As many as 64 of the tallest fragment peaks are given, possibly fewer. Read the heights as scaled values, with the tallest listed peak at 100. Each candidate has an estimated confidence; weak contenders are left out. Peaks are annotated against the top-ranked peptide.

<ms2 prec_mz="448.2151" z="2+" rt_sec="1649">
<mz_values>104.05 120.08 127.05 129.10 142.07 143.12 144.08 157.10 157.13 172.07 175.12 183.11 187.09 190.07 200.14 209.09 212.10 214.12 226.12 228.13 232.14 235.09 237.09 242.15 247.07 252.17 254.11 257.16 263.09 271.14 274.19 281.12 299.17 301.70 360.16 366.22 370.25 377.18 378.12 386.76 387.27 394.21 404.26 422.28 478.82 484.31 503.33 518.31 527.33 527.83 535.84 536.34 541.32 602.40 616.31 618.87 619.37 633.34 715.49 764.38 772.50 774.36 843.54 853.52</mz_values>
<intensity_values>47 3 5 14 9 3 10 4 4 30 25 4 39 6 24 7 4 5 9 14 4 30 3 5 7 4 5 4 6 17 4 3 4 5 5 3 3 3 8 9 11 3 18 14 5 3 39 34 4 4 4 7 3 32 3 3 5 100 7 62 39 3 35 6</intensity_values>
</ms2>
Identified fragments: 175.12 (y1 +R), 274.19 (y2 +V), 387.27 (y3 +L), 518.31 (y4 +M), 633.34 (y5 +D), 764.38 (y6 +M), 263.09 (b2 +MM), 378.12 (b3 +D), 257.16 (y2-NH3), 370.25 (y3-NH3), 616.31 (y5-NH3), 235.09 (a2), 247.07 (int(MD)), 360.16 (int(DML)), 104.05 (imm. M)
Best hit: MMDMLVR - 99%
Mods: none | Chemical formula: C36H66N10O10S3 | Backbone bonds with an ion: 6 of 6 | Organism: Akkermansia muciniphila | Order not shown by the fragments: none
Likely also present: NGVNLAGLVVTKR, 3+, precursor 447.61. Ions: 172.07 (b2), 271.14 (b3), 404.26 (y3), 503.33 (y4), 602.40 (y5), 772.50 (y7), 843.54 (y8)

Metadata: The sample was obtained from Akkermansia muciniphila ATCC BAA-835. Proteolytic enzyme: trypsin. Instrument: Orbitrap Exploris 480; fragmentation: HCD.